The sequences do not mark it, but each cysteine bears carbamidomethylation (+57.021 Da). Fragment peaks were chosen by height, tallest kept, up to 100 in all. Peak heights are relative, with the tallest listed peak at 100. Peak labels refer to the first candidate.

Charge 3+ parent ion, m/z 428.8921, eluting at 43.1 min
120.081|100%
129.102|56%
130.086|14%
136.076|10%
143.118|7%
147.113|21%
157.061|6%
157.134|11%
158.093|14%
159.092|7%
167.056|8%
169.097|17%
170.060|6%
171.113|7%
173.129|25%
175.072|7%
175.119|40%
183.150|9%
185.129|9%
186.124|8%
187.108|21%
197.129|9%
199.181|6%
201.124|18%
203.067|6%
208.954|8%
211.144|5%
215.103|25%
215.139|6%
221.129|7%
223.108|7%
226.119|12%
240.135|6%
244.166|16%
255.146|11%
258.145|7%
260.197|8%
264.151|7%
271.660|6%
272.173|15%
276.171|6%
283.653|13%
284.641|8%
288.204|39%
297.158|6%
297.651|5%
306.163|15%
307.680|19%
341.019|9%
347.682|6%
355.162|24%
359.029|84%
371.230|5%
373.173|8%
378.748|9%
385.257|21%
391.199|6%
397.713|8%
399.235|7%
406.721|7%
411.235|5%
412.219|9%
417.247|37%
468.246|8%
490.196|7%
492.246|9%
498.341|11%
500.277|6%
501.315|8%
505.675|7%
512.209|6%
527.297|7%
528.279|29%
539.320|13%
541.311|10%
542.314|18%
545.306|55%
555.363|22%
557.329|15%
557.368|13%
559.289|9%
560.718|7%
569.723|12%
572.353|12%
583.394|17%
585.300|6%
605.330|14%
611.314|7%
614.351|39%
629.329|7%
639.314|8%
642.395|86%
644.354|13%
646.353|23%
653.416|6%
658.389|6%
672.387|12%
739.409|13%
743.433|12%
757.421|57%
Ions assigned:
mz,ion
175.119,y(1) +R
288.204,y(2) +L
417.247,y(3) +E
545.306,y(4) +Q
646.353,y(5) +T
276.171,b(2) +FK
391.199,b(3) +D
492.246,b(4) +T
639.314,b(5) +F
158.093,y(1)-17
399.235,y(3)-18
527.297,y(4)-18
528.279,y(4)-17
264.151,y(4)-18^2+
629.329,y(5)-17
120.081,imm(F)
Putative peptide: FKDTFTQELR (confidence 0.99)
Elemental formula: C58H89N15O18; Calculated mass: 1283.6510 Da; Intensity explained: 25%; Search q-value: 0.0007
Likely co-fragmented peptide: VDSGLLPR/2 at m/z 428.75, with b(2) 215.103, y(2) 272.173, y(3) 385.257, y(4) 498.341, y(5) 555.363, y(6) 642.395, y(7) 757.421

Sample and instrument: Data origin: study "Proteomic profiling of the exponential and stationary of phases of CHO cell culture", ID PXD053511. Source organism: Cricetulus griseus. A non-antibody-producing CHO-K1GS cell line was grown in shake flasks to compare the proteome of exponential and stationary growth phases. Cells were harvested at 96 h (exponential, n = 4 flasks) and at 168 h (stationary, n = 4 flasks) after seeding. Sample conditions: strain: CHO-K1GS (non-antibody producing); material: cell pellet; medium: CD FortiCHO with 4 mM L-glutamine; treatment: cycloheximide before harvest; dose: 100 µg/ml for 5 min; time: 96 h (exponential phase). The peptides come from proteins digested with trypsin. Mass spectrometer: Orbitrap Eclipse. Fragmentation method: HCD.